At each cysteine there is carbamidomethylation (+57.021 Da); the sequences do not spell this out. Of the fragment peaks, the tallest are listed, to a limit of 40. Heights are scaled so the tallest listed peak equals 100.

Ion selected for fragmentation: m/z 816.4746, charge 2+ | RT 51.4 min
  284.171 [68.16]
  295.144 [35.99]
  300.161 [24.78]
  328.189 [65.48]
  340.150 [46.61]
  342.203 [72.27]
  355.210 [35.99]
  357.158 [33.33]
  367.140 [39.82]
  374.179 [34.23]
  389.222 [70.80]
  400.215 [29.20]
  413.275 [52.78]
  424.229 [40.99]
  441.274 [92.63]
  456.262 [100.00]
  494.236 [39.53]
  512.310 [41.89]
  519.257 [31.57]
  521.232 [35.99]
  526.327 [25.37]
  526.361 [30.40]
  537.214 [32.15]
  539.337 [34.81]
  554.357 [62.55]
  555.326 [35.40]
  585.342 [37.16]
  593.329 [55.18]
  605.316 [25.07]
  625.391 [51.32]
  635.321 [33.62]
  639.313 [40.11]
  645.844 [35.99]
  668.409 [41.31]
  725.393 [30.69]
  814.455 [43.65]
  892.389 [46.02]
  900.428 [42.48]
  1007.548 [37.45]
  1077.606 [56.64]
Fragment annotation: 284.171: y2; 355.210: y3; 456.262: y4; 555.326: y5; 668.409: y6; 1007.548: y9; 328.189: b3; 441.274: b4; 554.357: b5; 625.391: b6; 1077.606: b10; 413.275: a4; 526.361: a5; 342.203: internal LDL
Best match: VLDLIAHMALVTAKH
Assignment confidence: 99%
Other candidates: n/a
PTMs: none | Cleavages seen: 9 of 14 | From protein: Glyceraldehyde-3-phosphate dehydrogenase (LOC123401526, A0A8I6YIE8) | Residues: 402-416 | Neutral mass: 1630.935 Da | Residues whose order the peaks leave open: V1-D3, H7-A9, K14-H15

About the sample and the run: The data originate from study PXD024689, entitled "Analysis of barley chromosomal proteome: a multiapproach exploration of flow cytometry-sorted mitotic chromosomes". The sample is from Hordeum vulgare. Recorded for this sample: strain: Morex. The protein sample was treated with trypsin for digestion. Data acquired on maXis.